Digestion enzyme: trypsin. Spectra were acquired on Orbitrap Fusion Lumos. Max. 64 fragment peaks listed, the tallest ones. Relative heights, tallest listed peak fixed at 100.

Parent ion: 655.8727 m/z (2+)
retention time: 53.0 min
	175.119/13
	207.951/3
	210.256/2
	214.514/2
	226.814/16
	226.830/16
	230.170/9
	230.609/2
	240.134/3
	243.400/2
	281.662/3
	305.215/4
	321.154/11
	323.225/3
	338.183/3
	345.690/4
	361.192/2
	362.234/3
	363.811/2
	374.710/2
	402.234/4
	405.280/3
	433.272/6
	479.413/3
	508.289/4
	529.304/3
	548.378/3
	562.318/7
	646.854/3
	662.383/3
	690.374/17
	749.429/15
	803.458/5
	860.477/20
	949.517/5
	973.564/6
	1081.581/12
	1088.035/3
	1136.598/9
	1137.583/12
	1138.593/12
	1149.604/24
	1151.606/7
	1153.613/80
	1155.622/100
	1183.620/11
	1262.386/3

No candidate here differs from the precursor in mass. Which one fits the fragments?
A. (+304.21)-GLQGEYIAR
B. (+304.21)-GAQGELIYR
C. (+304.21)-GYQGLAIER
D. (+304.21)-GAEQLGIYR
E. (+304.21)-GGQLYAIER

(+304.21)-GAEQLGIYR, option D. Series b and y, matched ions: 3 for A, 7 for B, 3 for C, 12 for D and 3 for E.

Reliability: 0.99
Matched peaks: y1 at 175.119, intact tag at 305.215, y2-NH3 at 321.154, y2 at 338.183, b1 at 362.234, a2 at 405.280, b2 at 433.272, y4 at 508.289, b3 at 562.318, a4 at 662.383, b4 at 690.374, y6 at 749.429, b5 at 803.458, b6 at 860.477, y8 at 949.517, b7 at 973.564